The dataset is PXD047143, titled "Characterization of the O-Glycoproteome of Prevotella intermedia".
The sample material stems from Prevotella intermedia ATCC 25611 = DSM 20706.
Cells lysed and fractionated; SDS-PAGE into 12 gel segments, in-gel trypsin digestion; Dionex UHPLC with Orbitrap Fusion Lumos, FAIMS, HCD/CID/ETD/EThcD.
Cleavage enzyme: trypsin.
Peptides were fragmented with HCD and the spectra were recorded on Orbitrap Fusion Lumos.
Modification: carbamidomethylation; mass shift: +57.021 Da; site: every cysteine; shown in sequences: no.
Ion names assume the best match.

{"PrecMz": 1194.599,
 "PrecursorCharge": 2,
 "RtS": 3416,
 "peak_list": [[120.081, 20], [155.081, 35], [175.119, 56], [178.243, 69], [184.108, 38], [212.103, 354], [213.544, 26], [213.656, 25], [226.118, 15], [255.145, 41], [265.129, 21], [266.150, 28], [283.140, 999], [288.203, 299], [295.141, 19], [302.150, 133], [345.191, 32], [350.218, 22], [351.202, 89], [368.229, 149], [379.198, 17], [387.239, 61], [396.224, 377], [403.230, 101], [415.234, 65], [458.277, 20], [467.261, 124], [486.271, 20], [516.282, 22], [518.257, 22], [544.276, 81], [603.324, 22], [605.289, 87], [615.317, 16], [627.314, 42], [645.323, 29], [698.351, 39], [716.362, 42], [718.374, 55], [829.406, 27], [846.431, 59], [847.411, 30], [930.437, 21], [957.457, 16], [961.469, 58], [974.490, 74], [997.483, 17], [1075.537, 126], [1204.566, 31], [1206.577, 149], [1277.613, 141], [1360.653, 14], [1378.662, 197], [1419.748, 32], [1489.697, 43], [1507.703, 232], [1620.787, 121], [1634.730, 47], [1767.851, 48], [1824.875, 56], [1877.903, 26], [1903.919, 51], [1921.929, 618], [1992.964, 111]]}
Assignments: immonium F = 120.081, internal-PG = 155.081, y1 = 175.119, a2 = 184.108, b2 = 212.103, internal-APG = 226.118, a3 = 255.145, b3-H2O = 265.129, b3 = 283.140, y2 = 288.203, internal-PGF = 302.150, a4 = 368.229, b4-NH3 = 379.198, b4 = 396.224, y3 = 403.230, internal-PGFI = 415.234, b5 = 467.261, y4 = 518.257, internal-PGFIE = 544.276, b7-H2O = 603.324, y5 = 605.289, internal-PGFIET = 645.323, y6 = 718.374, y7-NH3 = 829.406, y7 = 846.431, y8-NH3 = 957.457, y17 2+ = 961.469, y8 = 974.490, y9 = 1075.537, y10 = 1206.577, y11 = 1277.613, y12-H2O = 1360.653, y12 = 1378.662, y13-H2O = 1489.697, y13 = 1507.703, y14 = 1620.787, y15 = 1767.851, y16 = 1824.875, y17-H2O = 1903.919, y17 = 1921.929, y18 = 1992.964
Sequence: [Delta:H(2)C(2)]-ANAIAPGFIETAMTQQLSDDIR (confidence 0.85)
Calculated mass: 2387.1791 Da | Explained intensity: 87% | Cleavages seen: 20 of 21 | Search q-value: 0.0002 | Source protein: 3-oxoacyl-[acyl-carrier-protein] reductase (fabG, A0A0H5BA35) | Residues: 181-202 | Taxon: Prevotella intermedia | Neutral mass: 2387.183 Da